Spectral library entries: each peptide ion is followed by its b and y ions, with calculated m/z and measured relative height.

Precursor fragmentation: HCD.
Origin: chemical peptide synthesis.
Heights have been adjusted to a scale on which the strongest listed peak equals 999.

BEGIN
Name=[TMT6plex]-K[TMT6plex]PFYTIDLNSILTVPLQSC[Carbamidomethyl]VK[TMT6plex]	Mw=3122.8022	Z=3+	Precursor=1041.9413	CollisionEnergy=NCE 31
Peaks
376.276: 178 (y(1))
530.805: 178 (y(7) 2+)
587.428: 71 (b(1))
604.876: 36 (b(6) 2+)
635.375: 71 (y(3))
662.389: 178 (b(7) 2+)
718.931: 107 (b(8) 2+)
722.407: 107 (y(4))
775.953: 178 (b(9) 2+)
819.469: 392 (b(10) 2+)
850.465: 36 (y(5))
876.011: 214 (b(11) 2+)
932.553: 250 (b(12) 2+)
983.077: 71 (b(13) 2+)
1060.602: 999 (y(7))
1159.671: 107 (y(8))
1260.718: 143 (y(9))
1373.802: 107 (y(10))
1374.774: 36 (b(20) 2+)
END

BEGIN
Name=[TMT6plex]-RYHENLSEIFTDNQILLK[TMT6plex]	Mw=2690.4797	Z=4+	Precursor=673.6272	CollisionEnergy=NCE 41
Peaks
376.276: 529 (y(1))
386.271: 30 (b(1))
408.222: 30 (b(4) 2+)
465.243: 80 (b(5) 2+)
489.360: 500 (y(2))
521.785: 100 (b(6) 2+)
565.301: 110 (b(7) 2+)
602.444: 529 (y(3))
629.823: 999 (b(8) 2+)
659.660: 20 (b(14) 3+)
686.365: 480 (b(9) 2+)
715.528: 90 (y(4))
759.899: 110 (b(10) 2+)
810.423: 30 (b(11) 2+)
867.936: 120 (b(12) 2+)
924.958: 30 (b(13) 2+)
988.987: 30 (b(14) 2+)
1258.638: 50 (b(8))
END

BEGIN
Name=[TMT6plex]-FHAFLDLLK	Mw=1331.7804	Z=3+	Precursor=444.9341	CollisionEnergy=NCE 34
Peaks
147.113: 170 (y(1))
257.652: 450 (b(2) 2+)
260.197: 80 (y(2))
293.171: 280 (b(3) 2+)
366.705: 240 (b(4) 2+)
373.281: 80 (y(3))
377.239: 240 (b(1))
423.247: 80 (b(5) 2+)
480.761: 999 (b(6) 2+)
488.308: 80 (y(4))
514.298: 340 (b(2))
537.303: 40 (b(7) 2+)
585.335: 230 (b(3))
601.392: 120 (y(5))
732.403: 70 (b(4))
748.460: 90 (y(6))
819.497: 30 (y(7))
960.514: 100 (b(6))
END

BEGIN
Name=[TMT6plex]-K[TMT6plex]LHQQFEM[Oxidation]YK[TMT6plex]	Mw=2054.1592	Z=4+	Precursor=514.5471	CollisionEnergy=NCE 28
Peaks
270.173: 90 (y(2) 2+)
322.548: 100 (b(4) 3+)
343.691: 230 (y(3) 2+)
350.760: 20 (b(2) 2+)
365.234: 619 (b(5) 3+)
376.276: 589 (y(1))
408.212: 40 (y(4) 2+)
414.257: 390 (b(6) 3+)
419.289: 420 (b(3) 2+)
457.271: 989 (b(7) 3+)
481.746: 60 (y(5) 2+)
483.318: 390 (b(4) 2+)
506.283: 999 (b(8) 3+)
539.339: 839 (y(2))
545.776: 10 (y(6) 2+)
547.348: 619 (b(5) 2+)
560.638: 30 (b(9) 3+)
609.805: 20 (y(7) 2+)
620.882: 260 (b(6) 2+)
685.403: 450 (b(7) 2+)
686.374: 330 (y(3))
758.921: 140 (b(8) 2+)
815.417: 120 (y(4))
962.485: 30 (y(5))
END

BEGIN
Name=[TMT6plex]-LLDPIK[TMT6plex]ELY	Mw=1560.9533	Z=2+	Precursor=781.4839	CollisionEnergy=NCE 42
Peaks
343.254: 340 (b(1))
456.338: 170 (b(2))
569.884: 60 (b(6) 2+)
571.365: 999 (b(3))
634.405: 90 (b(7) 2+)
668.418: 70 (b(4))
690.947: 20 (b(8) 2+)
781.466: 380 (y(4))
894.550: 50 (y(5))
991.603: 500 (y(6))
1106.630: 60 (y(7))
1219.714: 40 (y(8))
END

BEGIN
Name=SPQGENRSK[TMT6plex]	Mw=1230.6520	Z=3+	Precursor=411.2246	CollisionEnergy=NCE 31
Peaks
185.092: 90 (b(2))
367.230: 210 (y(4) 2+)
376.276: 40 (y(1))
431.751: 50 (y(5) 2+)
460.262: 969 (y(6) 2+)
463.308: 90 (y(2))
524.291: 999 (y(7) 2+)
572.817: 100 (y(8) 2+)
END

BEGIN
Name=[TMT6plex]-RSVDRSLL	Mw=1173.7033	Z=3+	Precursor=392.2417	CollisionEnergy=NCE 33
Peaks
132.102: 819 (y(1))
193.639: 461 (b(1) 2+)
237.155: 179 (b(2) 2+)
245.186: 102 (y(2))
286.690: 51 (b(3) 2+)
344.203: 999 (b(4) 2+)
422.254: 102 (b(5) 2+)
465.770: 77 (b(6) 2+)
488.319: 359 (y(4))
603.346: 410 (y(5))
687.399: 77 (b(4))
702.414: 205 (y(6))
789.446: 179 (y(7))
END

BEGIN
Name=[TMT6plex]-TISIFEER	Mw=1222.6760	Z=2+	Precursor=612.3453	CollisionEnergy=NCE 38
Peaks
175.119: 999 (y(1))
304.162: 999 (y(2))
331.218: 330 (b(1))
433.204: 30 (y(3))
444.302: 180 (b(2))
531.334: 360 (b(3))
580.273: 50 (y(4))
644.418: 350 (b(4))
693.357: 30 (y(5))
780.389: 90 (y(6))
791.486: 180 (b(5))
893.473: 100 (y(7))
920.529: 180 (b(6))
1049.572: 70 (b(7))
END

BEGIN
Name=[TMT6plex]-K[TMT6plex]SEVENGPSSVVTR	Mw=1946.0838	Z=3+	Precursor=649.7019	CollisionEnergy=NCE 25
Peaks
402.255: 10 (b(3) 2+)
516.310: 10 (b(5) 2+)
573.332: 10 (b(6) 2+)
601.843: 10 (b(7) 2+)
650.369: 999 (b(8) 2+)
END

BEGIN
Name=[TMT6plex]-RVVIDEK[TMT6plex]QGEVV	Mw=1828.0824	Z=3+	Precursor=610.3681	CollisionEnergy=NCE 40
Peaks
118.086: 228 (y(1))
193.639: 163 (b(1) 2+)
217.155: 250 (y(2))
243.174: 76 (b(2) 2+)
292.708: 76 (b(3) 2+)
349.250: 54 (b(4) 2+)
386.271: 119 (b(1))
406.763: 999 (b(5) 2+)
471.285: 163 (b(6) 2+)
485.340: 33 (b(2))
584.408: 87 (b(3))
649.913: 196 (b(7) 2+)
697.492: 54 (b(4))
713.943: 119 (b(8) 2+)
742.453: 228 (b(9) 2+)
806.975: 348 (b(10) 2+)
812.519: 326 (b(5))
856.509: 22 (b(11) 2+)
941.562: 98 (b(6))
1017.578: 54 (y(7))
END

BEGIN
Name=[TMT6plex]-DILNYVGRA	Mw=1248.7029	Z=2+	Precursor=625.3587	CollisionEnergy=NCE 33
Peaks
246.156: 40 (y(2))
303.178: 90 (y(3))
345.197: 899 (b(1))
402.246: 50 (y(4))
458.281: 380 (b(2))
565.309: 150 (y(5))
571.365: 380 (b(3))
580.835: 450 (b(8) 2+)
679.352: 220 (y(6))
685.408: 999 (b(4))
792.436: 360 (y(7))
848.472: 799 (b(5))
905.520: 639 (y(8))
947.540: 280 (b(6))
1004.561: 120 (b(7))
END